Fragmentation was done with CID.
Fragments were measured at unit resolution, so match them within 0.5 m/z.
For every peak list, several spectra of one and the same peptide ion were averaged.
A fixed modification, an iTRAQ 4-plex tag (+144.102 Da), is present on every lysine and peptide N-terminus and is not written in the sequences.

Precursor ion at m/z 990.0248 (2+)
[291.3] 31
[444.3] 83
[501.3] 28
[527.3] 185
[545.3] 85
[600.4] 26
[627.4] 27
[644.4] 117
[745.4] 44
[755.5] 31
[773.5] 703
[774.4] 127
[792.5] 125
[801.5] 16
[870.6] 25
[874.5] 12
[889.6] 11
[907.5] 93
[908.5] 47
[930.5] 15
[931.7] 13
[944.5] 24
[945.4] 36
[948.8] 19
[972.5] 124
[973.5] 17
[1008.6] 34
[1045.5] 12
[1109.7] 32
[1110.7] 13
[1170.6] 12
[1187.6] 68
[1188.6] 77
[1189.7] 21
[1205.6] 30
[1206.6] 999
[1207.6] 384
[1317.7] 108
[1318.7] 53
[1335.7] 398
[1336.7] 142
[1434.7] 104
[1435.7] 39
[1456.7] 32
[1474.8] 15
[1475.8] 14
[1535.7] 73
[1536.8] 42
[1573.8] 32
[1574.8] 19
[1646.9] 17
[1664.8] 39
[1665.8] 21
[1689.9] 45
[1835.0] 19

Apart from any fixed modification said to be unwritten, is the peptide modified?
None to report.

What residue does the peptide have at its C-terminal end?
Lysine (K)

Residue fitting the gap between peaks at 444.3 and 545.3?
The gap amounts to 101.0; the matching residue is threonine (T) at residue mass 101.0.

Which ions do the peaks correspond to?
291.3 y1, 444.3 b3, 527.3 b4-H2O, 545.3 b4, 600.4 y4-H2O, 627.4 b5-NH3, 644.4 b5, 745.4 a6, 755.5 b6-H2O, 773.5 b6, 792.5 y6, 870.6 b7, 907.5 y7, 908.5 y7 iso1, 1008.6 y8, 1109.7 y9, 1110.7 y9 iso1, 1187.6 b10, 1188.6 y10-H2O, 1206.6 y10, 1207.6 y10 iso1, 1317.7 y11-H2O, 1335.7 y11, 1336.7 y11 iso1, 1434.7 y12, 1435.7 y12 iso1, 1456.7 b13-H2O, 1474.8 b13, 1475.8 b13 iso1, 1535.7 y13, 1536.8 y13 iso1, 1573.8 b14, 1574.8 b14 iso1, 1664.8 y14, 1665.8 y14 iso1

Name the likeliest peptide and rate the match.
AVETVEPTTDSSIVDK (0.99)